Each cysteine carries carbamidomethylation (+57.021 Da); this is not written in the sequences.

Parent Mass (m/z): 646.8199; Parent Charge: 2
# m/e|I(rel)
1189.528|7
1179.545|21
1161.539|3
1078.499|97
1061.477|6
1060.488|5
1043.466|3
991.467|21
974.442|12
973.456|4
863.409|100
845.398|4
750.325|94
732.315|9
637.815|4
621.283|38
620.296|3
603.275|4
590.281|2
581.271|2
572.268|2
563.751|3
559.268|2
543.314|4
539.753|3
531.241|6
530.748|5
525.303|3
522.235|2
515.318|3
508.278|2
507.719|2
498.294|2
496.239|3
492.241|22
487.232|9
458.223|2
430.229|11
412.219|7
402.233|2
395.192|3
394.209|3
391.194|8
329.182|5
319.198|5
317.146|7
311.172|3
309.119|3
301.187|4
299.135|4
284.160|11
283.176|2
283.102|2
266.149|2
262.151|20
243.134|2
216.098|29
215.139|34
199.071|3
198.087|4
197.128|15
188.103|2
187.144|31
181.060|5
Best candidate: LTSQLEETESR [99%]
Elemental formula: C52H89N15O23
Calculated monoisotopic mass: 1291.6256 Da
Mass error: -0.3 ppm
Explained intensity: 92%
Cleavages seen: 9 of 10
Source protein: Protein CASP (CTHT_0067910, G0SGX5)
Protein's organism: Chaetomium thermophilum
Neutral mass: 1291.625 Da
Order not fixed by the main ion series: S10-R11
Ions assigned:
262.15: y2 +SR
391.19: y3 +E
492.24: y4 +T
621.28: y5 +E
750.33: y6 +E
863.41: y7 +L
991.47: y8 +Q
496.24: y8^2
1078.50: y9 +S
539.75: y9^2
1179.55: y10 +T
590.28: y10^2
215.14: b2 +LT
430.23: b4 +SQ
543.31: b5 +L
603.28: y5-H2O
732.32: y6-H2O
845.40: y7-H2O
973.46: y8-H2O
974.44: y8-NH3
487.23: y8-H2O^2
1060.49: y9-H2O
1061.48: y9-NH3
530.75: y9-H2O^2
531.24: y9-NH3^2
1161.54: y10-H2O
581.27: y10-H2O^2
197.13: b2-H2O
284.16: b3-H2O
412.22: b4-H2O
525.30: b5-H2O
187.14: a2
402.23: a4
515.32: a5
637.82: precursor-H2O^2
188.10: int. SQ-CO
198.09: int. SQ-H2O
216.10: int. SQ
243.13: int. LE
299.14: int. TSQ-H2O
311.17: int. SQL-H2O
317.15: int. TSQ
329.18: int. SQL
458.22: int. SQLE

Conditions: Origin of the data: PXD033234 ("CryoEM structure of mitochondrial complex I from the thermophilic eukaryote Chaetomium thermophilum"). The sample was taken from Thermochaetoides thermophila. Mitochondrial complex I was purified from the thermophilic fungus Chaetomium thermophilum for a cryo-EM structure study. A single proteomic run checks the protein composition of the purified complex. Sample details: material: purified mitochondrial complex I. Digested with trypsin. MS/MS on Orbitrap Fusion Lumos, fragmentation by HCD.